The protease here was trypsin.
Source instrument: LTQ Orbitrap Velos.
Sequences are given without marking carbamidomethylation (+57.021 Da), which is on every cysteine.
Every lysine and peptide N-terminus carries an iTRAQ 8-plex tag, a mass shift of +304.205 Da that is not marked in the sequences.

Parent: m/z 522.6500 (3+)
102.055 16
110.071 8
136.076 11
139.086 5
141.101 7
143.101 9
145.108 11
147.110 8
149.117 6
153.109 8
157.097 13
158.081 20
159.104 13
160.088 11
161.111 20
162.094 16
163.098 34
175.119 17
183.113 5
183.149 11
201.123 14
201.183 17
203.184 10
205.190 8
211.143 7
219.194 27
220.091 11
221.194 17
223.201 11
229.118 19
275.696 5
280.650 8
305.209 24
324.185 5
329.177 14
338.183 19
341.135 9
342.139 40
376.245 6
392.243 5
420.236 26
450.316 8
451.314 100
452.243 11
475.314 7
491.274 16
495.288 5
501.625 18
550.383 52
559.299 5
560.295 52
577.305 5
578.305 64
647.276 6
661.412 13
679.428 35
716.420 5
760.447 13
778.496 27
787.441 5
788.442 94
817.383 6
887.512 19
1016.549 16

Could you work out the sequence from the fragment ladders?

Neutral precursor mass: 1564.928 Da, from m/z 522.6500 at charge 3+.

Take water plus a proton (19.018) as the start and read the y series from the C-terminus:
y1 451.314: +432.296 = K(+304.21)
y2 550.383: +99.069 = V
y3 679.428: +129.045 = E
y4 778.496: +99.068 = V
Intact peptide (MH+) less the final y ion: 787.44 = an unread stretch

From the N-terminus, the b series, with one proton (1.007) as its origin:
b1 420.236: +419.229 = maybe D, after taking off the terminal +304.21
b2 491.274: +71.038 = A
b3 578.305: +87.031 = S
b5 788.442: +210.137 = possibly L/I + P
b6 887.512: +99.070 = V
b7 1016.549: +129.037 = E
What is left from the last b ion to MH+ less water: 531.38 = possibly K(+304.21) + V

Reading, N- to C-terminus: <419.229>AS<210.137>VEVK (unresolved stretches are given as masses).

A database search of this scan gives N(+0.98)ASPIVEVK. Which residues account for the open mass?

The gap of 419.229 is (+304.21)-N(+0.98), calculated 419.232.
The gap of 210.137 is PI, calculated 210.137.
The peptide's calculated mass is 1564.929 Da.

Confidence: 0.99
Interpreted peaks: 451.314: y1+ | 550.383: y2+ | 275.696: y2++ | 679.428: y3+ | 778.496: y4+ | 420.236: b1+ | 491.274: b2+ | 578.305: b3+ | 788.442: b5+ | 887.512: b6+ | 1016.549: b7+ | 661.412: y3-H2O+ | 560.295: b3-H2O+ | 392.243: a1+ | 760.447: a5+ | 183.149: PI-CO internal | 201.123: VE-CO internal | 211.143: PI internal | 229.118: VE internal | 102.055: imm E | 305.209: intact tag